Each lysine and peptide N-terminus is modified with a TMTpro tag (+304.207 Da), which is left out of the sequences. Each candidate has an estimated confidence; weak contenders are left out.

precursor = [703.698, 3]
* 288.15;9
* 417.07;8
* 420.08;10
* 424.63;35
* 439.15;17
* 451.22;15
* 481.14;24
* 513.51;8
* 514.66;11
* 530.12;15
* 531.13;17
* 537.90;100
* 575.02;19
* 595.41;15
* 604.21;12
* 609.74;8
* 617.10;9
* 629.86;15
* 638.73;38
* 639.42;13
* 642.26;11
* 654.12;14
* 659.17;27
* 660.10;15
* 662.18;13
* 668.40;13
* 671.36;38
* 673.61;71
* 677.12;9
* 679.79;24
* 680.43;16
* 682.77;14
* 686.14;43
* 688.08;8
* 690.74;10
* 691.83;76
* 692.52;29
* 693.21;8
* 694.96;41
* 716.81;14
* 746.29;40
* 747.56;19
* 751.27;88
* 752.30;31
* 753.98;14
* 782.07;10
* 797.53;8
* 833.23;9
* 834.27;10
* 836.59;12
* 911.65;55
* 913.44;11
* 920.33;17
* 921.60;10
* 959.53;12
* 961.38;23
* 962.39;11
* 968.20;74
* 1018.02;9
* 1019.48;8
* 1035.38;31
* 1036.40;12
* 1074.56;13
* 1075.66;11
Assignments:
- y2 +IR, 288.15
- y4 +NQ[Deamidated], 531.13
- y5 +Q, 659.17
- y6 +S, 746.29
- y7 +S, 833.23
- y8 +S, 920.33
- y9 +D, 1035.38
- y12++ +PLI, 679.79
- b1 +D, 420.08
- b3 +PS, 604.21
- b4 +F, 751.27
- b5++ +P, 424.63
- b6 +L, 961.38
- b7 +I, 1074.56
- b7++, 537.90
- b8++ +D, 595.41
- b9++ +S, 638.73
- b10++ +S, 682.77
- b14++, 911.65
- b15++ +I, 968.20
- y5-NH3, 642.26
- b9-H2O++, 629.86
- b11-H2O++, 716.81
- b4 isotope, 752.30
- b6 isotope, 962.39
- y9 isotope, 1036.40
- b7 isotope, 1075.66
Peptide: DPSFPLIDSSSQNQ[Deamidated]IR
Probability correct: 55%
Lower-ranked matches: DPSFPLIDSSSQ[Deamidated]NQIR, 35%; DPSFPLIDSSSQN[Deamidated]QIR, 10%
Protein: Putative RNA polymerase II subunit B1 CTD phosphatase Rpap2 (Rpap2, Q8VC34) | Residues: 492-507 | Taxon: Mus musculus

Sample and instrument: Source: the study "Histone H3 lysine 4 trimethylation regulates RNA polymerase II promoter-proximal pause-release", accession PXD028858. Sample origin: Mus musculus. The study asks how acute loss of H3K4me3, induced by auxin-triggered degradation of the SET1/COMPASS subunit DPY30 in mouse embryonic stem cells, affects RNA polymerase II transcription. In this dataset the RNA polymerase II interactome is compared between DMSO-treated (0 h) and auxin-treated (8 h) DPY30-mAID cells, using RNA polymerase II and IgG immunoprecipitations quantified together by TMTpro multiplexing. The sample: strain: E14 embryonic stem cells, DPY30-mAID; material: cells; extract: immunoprecipitate; mixed conditions: vehicle (DMSO) 0 h and auxin 8 h; anti-RNA polymerase II and IgG control pull-downs. Proteins were digested with trypsin. MS2 spectra: CID, acquired on Orbitrap Fusion Lumos. Expect fragment mass errors of up to 0.5 m/z.